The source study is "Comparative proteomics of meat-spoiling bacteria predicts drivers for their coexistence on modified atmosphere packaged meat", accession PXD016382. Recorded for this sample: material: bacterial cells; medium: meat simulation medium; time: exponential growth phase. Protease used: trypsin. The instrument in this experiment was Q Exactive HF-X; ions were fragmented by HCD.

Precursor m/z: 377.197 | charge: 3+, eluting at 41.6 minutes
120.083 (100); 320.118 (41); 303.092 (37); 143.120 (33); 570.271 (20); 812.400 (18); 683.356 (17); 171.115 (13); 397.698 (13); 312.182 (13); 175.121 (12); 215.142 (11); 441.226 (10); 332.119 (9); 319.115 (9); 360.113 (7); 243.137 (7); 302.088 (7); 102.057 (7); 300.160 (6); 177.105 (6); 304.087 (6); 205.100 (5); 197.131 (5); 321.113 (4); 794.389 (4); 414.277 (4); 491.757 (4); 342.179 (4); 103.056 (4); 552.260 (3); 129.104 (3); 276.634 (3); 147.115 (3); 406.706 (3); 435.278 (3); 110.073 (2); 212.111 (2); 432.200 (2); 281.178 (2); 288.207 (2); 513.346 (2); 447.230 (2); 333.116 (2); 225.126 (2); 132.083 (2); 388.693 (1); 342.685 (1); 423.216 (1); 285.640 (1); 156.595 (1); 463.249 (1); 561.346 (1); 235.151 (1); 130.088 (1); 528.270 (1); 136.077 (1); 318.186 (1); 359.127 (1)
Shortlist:
* FGIEIEEHR	0.99
Share of listed intensity explained: 67%
Bonds covered: 8 of 8
Precursor neutral mass: 1128.569 Da
Annotated peaks: 102.06 [Imm-E], 110.07 [Imm-H], 120.08 [Imm-F], 143.12 [internal GI-CO], 156.60 [y2^2], 171.12 [internal GI], 175.12 [y1], 177.11 [a2], 205.10 [b2], 212.11 [y3-H2O^2], 215.14 [internal IE-CO], 225.13 [internal IE-H2O], 243.14 [internal IE], 276.63 [y4-H2O^2], 285.64 [y4^2], 300.16 [internal GIE], 312.18 [y2], 318.19 [b3], 342.18 [y5^2], 397.70 [y6-H2O^2], 406.71 [y6^2], 423.22 [y3-H2O], 441.23 [y3], 447.23 [b4], 463.25 [y7^2], 491.76 [y8^2], 552.26 [y4-H2O], 570.27 [y4], 683.36 [y5], 794.39 [y6-H2O], 812.40 [y6]